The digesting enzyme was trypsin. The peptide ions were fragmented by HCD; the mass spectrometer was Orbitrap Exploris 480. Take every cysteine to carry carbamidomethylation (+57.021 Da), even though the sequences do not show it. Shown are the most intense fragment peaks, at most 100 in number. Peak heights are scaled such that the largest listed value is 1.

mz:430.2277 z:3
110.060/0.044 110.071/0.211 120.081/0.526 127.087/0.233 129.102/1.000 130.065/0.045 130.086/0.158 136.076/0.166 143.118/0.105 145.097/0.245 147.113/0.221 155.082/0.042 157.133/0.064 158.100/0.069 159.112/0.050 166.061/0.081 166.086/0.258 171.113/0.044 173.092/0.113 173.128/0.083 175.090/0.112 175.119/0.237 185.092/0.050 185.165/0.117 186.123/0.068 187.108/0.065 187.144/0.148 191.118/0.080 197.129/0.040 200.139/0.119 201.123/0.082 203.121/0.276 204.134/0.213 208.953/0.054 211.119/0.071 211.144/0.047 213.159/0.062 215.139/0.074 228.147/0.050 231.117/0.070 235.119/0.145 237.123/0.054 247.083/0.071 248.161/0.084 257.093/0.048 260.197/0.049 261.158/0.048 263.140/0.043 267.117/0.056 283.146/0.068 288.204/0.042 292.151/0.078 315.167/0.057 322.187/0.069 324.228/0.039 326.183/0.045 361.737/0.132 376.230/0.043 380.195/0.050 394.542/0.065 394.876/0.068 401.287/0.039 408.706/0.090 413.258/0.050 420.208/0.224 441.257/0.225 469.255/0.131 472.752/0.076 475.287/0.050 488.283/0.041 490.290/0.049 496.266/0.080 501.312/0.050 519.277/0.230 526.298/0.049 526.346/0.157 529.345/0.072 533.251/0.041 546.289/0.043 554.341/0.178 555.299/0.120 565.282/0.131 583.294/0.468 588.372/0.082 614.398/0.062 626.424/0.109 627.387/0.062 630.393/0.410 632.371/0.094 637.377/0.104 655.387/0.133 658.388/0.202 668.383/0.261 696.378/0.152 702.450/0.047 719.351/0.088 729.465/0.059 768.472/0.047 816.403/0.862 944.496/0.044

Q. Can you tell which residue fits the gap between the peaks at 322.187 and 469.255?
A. Between the peaks lies a gap of 147.068, matching phenylalanine (F), for which the residue mass is 147.068.

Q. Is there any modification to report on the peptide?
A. No, none.

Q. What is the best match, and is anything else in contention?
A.
- ATTAKPSYFFR (0.99)

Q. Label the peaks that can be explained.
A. 120.081 -> immonium F | 136.076 -> immonium Y | 145.097 -> a2+ | 155.082 -> b2-H2O+ | 173.092 -> b2+ | 175.119 -> y1+ | 322.187 -> y2+ | 408.706 -> y6++ | 469.255 -> y3+ | 472.752 -> y7++ | 719.351 -> y5+ | 816.403 -> y6+ | 944.496 -> y7+

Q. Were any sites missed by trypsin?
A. The peptide contains none.